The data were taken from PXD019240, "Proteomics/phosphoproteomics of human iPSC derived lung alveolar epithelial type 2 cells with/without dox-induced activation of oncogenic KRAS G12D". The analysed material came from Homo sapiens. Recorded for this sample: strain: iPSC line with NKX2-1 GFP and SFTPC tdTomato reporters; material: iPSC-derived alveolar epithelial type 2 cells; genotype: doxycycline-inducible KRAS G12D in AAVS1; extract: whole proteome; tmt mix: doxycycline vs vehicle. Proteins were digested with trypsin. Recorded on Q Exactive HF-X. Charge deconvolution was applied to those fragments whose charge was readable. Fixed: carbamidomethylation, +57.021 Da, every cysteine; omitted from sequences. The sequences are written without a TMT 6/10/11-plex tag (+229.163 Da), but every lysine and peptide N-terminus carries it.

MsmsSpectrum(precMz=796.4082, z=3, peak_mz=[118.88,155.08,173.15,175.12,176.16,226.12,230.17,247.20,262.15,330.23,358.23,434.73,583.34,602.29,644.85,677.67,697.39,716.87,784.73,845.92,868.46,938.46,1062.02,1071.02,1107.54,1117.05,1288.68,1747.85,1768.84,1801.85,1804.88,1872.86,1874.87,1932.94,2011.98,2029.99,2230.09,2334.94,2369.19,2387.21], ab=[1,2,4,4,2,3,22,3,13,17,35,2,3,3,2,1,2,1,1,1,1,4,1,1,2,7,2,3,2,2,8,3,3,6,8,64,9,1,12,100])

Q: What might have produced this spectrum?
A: QPGAGGGGGSGSGGSGAKGGPESR
Estimated probability: 99%

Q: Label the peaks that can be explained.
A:
PG internal: 155.08
y1: 175.12
PGA internal: 226.12
cleaved tag: 230.17
y2: 262.15
a1: 330.23
b1: 358.23
b4: 583.34
y6: 602.29
y12++: 644.85
b6: 697.39
y14++: 716.87
y18++: 845.92
b9: 868.46
y21++: 938.46
y12: 1288.68
y19: 1747.85
y20: 1804.88
y22: 1932.94
y23-H2O: 2011.98
y23: 2029.99
p: 2387.21

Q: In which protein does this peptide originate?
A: Hepatocyte nuclear factor 3-alpha (FOXA1, P55317), residues 271 to 294.

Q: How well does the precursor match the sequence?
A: The theoretical m/z is 796.4070, which gives an error of +1.5 ppm.

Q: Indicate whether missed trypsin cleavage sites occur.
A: n = 1; after K18.